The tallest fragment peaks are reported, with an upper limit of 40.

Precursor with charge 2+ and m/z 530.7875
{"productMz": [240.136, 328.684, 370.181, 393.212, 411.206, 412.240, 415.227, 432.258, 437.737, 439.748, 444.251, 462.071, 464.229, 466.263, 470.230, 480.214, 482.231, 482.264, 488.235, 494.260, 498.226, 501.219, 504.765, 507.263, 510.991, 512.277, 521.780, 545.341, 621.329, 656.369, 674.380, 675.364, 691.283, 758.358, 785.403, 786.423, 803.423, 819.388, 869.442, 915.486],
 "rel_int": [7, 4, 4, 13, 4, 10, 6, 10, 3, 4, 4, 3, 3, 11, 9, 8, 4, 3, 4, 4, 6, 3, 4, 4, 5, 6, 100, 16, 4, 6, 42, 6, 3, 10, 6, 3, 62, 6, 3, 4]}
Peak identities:
432.258	y3 +EKR
545.341	y4 +L
674.380	y5 +E
803.423	y6 +E
758.358	b6
415.227	y3-NH3
656.369	y5-H2O
393.212	y6-H2O++
240.136	b2-H2O
521.780	parent-H2O++
501.219	internal EEEL
Suggested sequence: KEEELEKR, fair, 80%; alternatively EKEELEKR, speculative, 15%
These differ by one swap of neighbours.
Measured neutral mass: 1059.560 Da

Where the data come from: Species of origin: Phocaeicola dorei CL02T00C15. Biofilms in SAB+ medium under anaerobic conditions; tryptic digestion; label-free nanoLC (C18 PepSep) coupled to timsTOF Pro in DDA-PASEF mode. Experimental condition: strain: CL02T00C15; medium: SAB+ broth. The proteins underwent trypsin digestion. Run on timsTOF Pro.